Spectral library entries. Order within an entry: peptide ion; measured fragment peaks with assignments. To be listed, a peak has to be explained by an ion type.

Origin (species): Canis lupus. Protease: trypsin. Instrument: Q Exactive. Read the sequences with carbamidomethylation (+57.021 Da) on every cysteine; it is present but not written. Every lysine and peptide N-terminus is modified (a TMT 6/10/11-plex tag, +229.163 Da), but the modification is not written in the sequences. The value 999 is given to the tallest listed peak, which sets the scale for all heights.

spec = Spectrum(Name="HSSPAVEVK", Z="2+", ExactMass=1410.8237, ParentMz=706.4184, mz=[110.07,230.17,339.24,367.23,376.27,397.21,426.27,454.26,475.34,513.30,523.29,541.29,604.39,697.42,703.45,709.39,808.46,871.54,937.50,958.57,1036.57,1045.61], intensity=[87,999,111,302,366,46,47,193,207,69,54,196,151,81,47,125,87,323,143,79,78,173], assignment=["imm H","tag ion","a1","b1","y1","internal-PAVE","a2","b2","y2","a3","b3-H2O","b3","y3","parent-H2O++","y4","b5","b6","y6","b7","y7","b8","y8"])
ID confidence: confident

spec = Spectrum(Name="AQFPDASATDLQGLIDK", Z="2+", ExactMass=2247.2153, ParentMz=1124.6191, mz=[101.07,120.08,213.09,230.17,273.21,284.13,301.21,376.28,401.27,429.27,491.30,548.34,576.33,604.39,717.48,774.49,788.41,859.45,885.53,902.56,946.49,1015.64,1115.61,1130.66,1231.71,1233.59,1302.74,1346.68,1389.79,1460.81,1474.72,1644.84,1672.90,1872.95], intensity=[38,72,41,999,169,47,427,945,148,761,238,327,527,163,50,210,380,93,40,76,99,211,92,75,62,209,42,56,56,141,55,43,191,57], assignment=["imm Q","imm F","internal-PD","tag ion","a1","internal-PDA","b1","y1","a2","b2","y2","a3","b3","y3","y4","y5","b5","b6","y6-NH3","y6","b7","y7","parent-H2O++","y8","y9","b10","y10","b11","y11","y12","b12","b14","y14","b16"])
ID confidence: confident

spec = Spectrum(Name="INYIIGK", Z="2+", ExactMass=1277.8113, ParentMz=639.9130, mz=[136.08,230.17,315.26,343.25,376.28,391.20,433.30,457.30,546.38,592.37,620.36,631.40,659.47,733.44,822.53,846.53,936.57], intensity=[104,999,141,175,285,32,224,109,182,80,143,48,69,137,53,69,126], assignment=["imm Y","tag ion","a1","b1","y1","internal-NYI","y2","b2","y3","a3","b3","parent-NH3++","y4","b4","y5","b5","y6"])
ID confidence: confident

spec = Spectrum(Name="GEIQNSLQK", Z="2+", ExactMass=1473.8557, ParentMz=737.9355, mz=[230.17,287.19,376.28,388.24,416.23,501.32,504.33,529.32,617.41,657.38,704.45,729.42,771.42,818.49,858.45,946.55,971.54,1059.63,1099.59], intensity=[999,84,316,111,326,73,147,137,55,142,92,245,102,95,104,70,61,58,84], assignment=["tag ion","b1","y1","a2","b2","a3","y2","b3","y3","b4","y4","parent-NH3++","b5","y5","b6","y6","b7","y7","b8"])
ID confidence: confident

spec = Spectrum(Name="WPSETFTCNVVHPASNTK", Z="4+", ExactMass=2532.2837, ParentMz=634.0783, mz=[102.05,110.07,120.08,133.04,141.10,169.10,186.12,214.12,221.13,230.17,235.12,237.14,249.12,262.09,275.08,374.15,376.13,376.28,388.26,416.25,423.75,475.20,477.32,483.27,492.28,582.33,591.36,600.34,648.37,678.40,701.38,728.38,729.38,749.44,778.91,802.43,812.42,829.47,830.43,846.49,977.49,983.55], intensity=[119,407,999,94,54,52,38,44,101,376,53,80,44,80,87,106,51,187,74,350,106,67,80,89,83,77,65,120,62,152,57,82,305,109,84,40,151,45,226,580,48,82], assignment=["imm E","imm H","imm F","imm C(cam)","internal-PA-CO","internal-PA","internal-NV-CO","internal-NV","internal-TF-CO","tag ion","internal-HP","internal-VH","internal-TF","internal-TC","internal-CN","internal-CNV","internal-TCN","y1","a1","b1","y6++","internal-TCNV","y2","y7-H2O++","y7++","b3-H2O","y3","b3","y10++","y4","a4","y11++","b4","y5","y12++","a5","b5-H2O","y6-NH3","b5","y6","b6","y7"])
ID confidence: confident